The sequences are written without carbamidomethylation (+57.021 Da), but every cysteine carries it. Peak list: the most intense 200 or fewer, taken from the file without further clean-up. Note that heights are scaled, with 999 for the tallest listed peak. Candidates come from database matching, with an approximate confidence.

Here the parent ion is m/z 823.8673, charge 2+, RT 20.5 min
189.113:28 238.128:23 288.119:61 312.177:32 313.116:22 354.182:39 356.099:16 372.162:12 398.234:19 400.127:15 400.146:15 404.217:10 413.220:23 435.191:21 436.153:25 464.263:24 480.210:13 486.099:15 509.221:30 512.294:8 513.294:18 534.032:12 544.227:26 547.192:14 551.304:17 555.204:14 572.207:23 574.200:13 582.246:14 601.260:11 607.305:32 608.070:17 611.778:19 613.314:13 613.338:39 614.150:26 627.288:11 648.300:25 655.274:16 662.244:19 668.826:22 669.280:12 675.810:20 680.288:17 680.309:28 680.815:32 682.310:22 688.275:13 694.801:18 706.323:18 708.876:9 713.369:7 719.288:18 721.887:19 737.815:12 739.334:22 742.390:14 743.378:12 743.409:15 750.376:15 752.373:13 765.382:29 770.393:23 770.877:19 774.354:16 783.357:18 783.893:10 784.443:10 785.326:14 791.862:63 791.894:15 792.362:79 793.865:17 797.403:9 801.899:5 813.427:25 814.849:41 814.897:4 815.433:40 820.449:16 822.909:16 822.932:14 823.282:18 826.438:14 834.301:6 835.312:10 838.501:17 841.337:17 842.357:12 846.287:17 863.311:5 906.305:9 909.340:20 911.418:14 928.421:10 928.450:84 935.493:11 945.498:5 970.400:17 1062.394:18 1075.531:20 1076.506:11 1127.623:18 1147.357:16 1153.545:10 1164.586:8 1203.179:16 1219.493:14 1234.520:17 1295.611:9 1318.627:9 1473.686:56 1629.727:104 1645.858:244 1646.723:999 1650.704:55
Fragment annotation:
  312.177 y2+
  413.220 y3+
  512.294 y4+
  613.338 y5+
  742.390 y6+
  813.427 y7+
  928.450 y8+
  1075.531 y9+
  680.309 y11++
  737.815 y12++
  288.119 b3+
  572.207 b5+
  719.288 b6+
  834.301 b7+
  1234.520 b11+
  911.418 y8-NH3+
  1295.611 y11-CH4SO+
  791.862 prec-CH4SO++
  814.849 prec-H2O++
  1646.723 prec+
  680.815 y11++ isotope
  792.362 prec-CH4SO++ isotope
Candidates:
1. TADM[+15.9949]HFDAETVTHR	90%
Mods: oxidation on M4
Elemental formula: C68H103N21O25S
Matched intensity: 46%
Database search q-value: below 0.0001
Source protein: S-adenosylmethionine-dependent methyltransferase (CCNA_00065, A0A0H3C5V4)
Residues: 2-15
Neutral mass: 1645.720 Da
Stretches of unproven order: T1-A2, M4-H5, H13-R14

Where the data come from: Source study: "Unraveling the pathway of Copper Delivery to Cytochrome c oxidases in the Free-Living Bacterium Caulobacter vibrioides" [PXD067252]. The material is from Caulobacter vibrioides NA1000. Recorded for this sample: strain: NA1000; material: whole cells. Protein digestion was performed with trypsin. Spectrometer: timsTOF Pro.